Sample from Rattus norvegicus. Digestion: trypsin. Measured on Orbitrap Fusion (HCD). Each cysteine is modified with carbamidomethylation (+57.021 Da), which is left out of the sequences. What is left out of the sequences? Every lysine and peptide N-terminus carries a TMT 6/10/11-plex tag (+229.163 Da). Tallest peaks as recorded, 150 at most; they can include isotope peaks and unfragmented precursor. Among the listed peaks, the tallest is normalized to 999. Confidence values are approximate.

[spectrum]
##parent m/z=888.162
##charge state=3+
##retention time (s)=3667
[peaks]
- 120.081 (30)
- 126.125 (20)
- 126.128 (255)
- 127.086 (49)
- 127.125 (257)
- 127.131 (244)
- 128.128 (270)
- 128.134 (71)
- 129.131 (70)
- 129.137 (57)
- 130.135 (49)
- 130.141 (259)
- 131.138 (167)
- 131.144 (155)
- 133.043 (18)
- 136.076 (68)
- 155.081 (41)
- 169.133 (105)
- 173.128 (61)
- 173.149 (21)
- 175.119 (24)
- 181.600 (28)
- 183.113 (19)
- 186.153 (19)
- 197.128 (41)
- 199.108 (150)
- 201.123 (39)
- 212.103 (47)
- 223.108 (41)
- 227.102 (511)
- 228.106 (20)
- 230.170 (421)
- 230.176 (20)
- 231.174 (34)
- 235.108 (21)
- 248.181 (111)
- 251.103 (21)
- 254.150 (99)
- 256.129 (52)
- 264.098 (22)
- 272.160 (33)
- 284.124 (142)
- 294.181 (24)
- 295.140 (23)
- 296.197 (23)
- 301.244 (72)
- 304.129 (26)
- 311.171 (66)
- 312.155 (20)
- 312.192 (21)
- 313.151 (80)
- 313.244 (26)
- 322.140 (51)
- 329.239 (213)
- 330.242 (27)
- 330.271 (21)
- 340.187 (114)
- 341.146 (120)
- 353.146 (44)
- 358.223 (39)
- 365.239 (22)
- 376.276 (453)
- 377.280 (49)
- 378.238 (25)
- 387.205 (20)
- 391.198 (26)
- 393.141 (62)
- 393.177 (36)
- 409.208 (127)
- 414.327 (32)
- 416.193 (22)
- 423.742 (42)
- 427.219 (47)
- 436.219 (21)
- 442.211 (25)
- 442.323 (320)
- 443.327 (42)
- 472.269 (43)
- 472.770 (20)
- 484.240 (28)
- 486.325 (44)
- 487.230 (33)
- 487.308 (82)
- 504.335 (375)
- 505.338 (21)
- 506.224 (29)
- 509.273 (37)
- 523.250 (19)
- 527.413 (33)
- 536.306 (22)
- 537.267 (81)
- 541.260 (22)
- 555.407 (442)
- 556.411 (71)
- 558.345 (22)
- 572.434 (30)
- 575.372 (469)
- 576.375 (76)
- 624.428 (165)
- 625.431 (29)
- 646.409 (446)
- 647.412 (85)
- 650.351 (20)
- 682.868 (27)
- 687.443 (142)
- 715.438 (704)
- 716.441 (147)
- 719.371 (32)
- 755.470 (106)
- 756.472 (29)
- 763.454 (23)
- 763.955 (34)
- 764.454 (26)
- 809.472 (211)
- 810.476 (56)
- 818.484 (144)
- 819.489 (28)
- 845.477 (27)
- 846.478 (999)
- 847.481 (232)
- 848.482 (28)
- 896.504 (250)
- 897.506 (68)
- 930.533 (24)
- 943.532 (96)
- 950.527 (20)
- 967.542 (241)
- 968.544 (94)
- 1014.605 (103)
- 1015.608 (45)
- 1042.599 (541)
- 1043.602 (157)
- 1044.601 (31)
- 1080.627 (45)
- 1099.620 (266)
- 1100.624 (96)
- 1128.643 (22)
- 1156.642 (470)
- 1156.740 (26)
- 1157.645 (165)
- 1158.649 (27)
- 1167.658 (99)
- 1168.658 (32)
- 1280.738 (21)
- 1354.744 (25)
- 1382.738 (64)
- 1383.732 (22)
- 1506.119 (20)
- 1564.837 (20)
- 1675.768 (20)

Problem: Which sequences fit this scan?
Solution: VLICMPVGGPELSLASYAAQK - confident

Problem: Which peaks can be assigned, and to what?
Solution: 846.478 -> b5, 715.438 -> b4, 1042.599 -> b7, 227.102 -> PE internal, 1156.642 -> b9, 575.372 -> y3, 376.276 -> y1, 646.409 -> y4, 555.407 -> b3, 230.170 -> tag ion, 504.335 -> y2, 442.323 -> b2, 128.128 -> tag reporter, 1099.620 -> b8, 130.141 -> tag reporter, 127.125 -> tag reporter, 126.128 -> tag reporter, 896.504 -> y6, 127.131 -> tag reporter, 967.542 -> y7, 847.481 -> b5 13C, 329.239 -> b1, 809.472 -> y5, 131.138 -> tag reporter, 1157.645 -> b9 13C, 1043.602 -> b7 13C, 131.144 -> tag reporter, 199.108 -> PE-CO internal, 716.441 -> b4 13C, 818.484 -> a5, 284.124 -> GPE internal, 687.443 -> a4, 341.146 -> GGPE internal, 340.187 -> PEL internal, 169.133 -> PV-CO internal, 1014.605 -> a7, 254.150 -> PVG internal, 1167.658 -> y9, 943.532 -> b6, 1100.624 -> b8 13C, 968.544 -> y7 13C, 647.412 -> y4 13C, 487.308 -> y2-NH3, 537.267 -> PVGGPE internal, 576.375 -> y3 13C, 301.244 -> a1, 556.411 -> b3 13C, 128.134 -> tag reporter, 129.131 -> tag reporter, 897.506 -> y6 13C, 136.076 -> immonium Y, 311.171 -> PVGG internal, 1382.738 -> b11, 173.128 -> LS-CO internal, 129.137 -> tag reporter, 810.476 -> y5 13C, 322.140 -> ASY internal, 130.135 -> tag reporter, 377.280 -> y1 13C, 127.086 -> GP-CO internal, 427.219 -> PELS internal, 212.103 -> GGP internal, 1080.627 -> y8, 1015.608 -> a7 13C, 486.325 -> y2-H2O, 443.327 -> b2 13C, 155.081 -> GP internal, 223.108 -> SY-CO internal, 197.128 -> PV internal, 201.123 -> LS internal, 393.177 -> ASYA internal, 231.174 -> tag ion 13C, 272.160 -> SLA internal, 527.413 -> a3, 414.327 -> a2, 1168.658 -> y9 13C, 1044.601 -> b7 13C2, 819.489 -> a5 13C, 848.482 -> b5 13C2, 1158.649 -> b9 13C2, 330.242 -> b1 13C, 304.129 -> ASY-H2O internal, 1354.744 -> a11, 1128.643 -> a9, 1383.732 -> b11 13C, 558.345 -> y3-NH3, 235.108 -> YA internal, 1280.738 -> y10, 251.103 -> SY internal, 505.338 -> y2 13C, 387.205 -> LIC internal, 228.106 -> PE internal 13C, 126.125 -> tag reporter, 1564.837 -> b13-H2O, 183.113 -> LS-H2O internal, 133.043 -> immonium C(cam)

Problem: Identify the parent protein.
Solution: Phosphatase and actin regulator 1 (Phactr1, P62024), residues 245 to 265.

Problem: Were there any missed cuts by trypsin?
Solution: None.